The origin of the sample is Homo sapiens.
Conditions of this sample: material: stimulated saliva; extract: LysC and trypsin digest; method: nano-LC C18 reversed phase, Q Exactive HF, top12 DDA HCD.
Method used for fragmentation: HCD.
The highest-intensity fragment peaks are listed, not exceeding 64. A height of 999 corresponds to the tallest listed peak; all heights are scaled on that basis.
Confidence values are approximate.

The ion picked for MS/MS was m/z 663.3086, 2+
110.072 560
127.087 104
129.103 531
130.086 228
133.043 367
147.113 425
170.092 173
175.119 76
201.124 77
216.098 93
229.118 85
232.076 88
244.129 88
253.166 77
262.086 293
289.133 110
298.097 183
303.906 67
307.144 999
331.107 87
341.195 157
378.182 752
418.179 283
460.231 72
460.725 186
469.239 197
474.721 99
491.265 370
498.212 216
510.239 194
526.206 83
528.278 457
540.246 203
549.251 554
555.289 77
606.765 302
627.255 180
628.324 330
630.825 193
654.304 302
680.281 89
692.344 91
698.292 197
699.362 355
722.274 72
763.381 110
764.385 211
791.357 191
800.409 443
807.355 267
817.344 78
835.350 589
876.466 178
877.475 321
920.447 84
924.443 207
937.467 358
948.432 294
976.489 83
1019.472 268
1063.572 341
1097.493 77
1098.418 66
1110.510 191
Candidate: IDC(cam)HTAHIAC(cam)K
Posterior probability: 50%
Could also be: LDC(cam)HTAHIAC(cam)K (50%)
The sequence fits with Ile and with Leu.
Precursor neutral mass: 1324.603 Da
Annotated peaks, assuming the first: 147.113 y1 | 307.144 y2 | 378.182 y3 | 491.265 y4 | 628.324 y5 | 699.362 y6 | 800.409 y7 | 937.467 y8 | 469.239 y8²⁺ | 1097.493 y9 | 549.251 y9²⁺ | 606.765 y10²⁺ | 229.118 b2 | 526.206 b4 | 627.255 b5 | 698.292 b6 | 835.350 b7 | 418.179 b7²⁺ | 948.432 b8 | 474.721 b8²⁺ | 1019.472 b9 | 510.239 b9²⁺ | 129.103 y1-H2O | 130.086 y1-NH3 | 289.133 y2-H2O | 920.447 y8-NH3 | 460.231 y8-H2O²⁺ | 460.725 y8-NH3²⁺ | 540.246 y9-H2O²⁺ | 680.281 b6-H2O | 817.344 b7-H2O | 201.124 a2 | 498.212 a4 | 807.355 a7 | 654.304 precursor-H2O²⁺ | 232.076 internal-AC(cam) | 298.097 internal-C(cam)H | 110.072 imm H | 133.043 imm C(cam)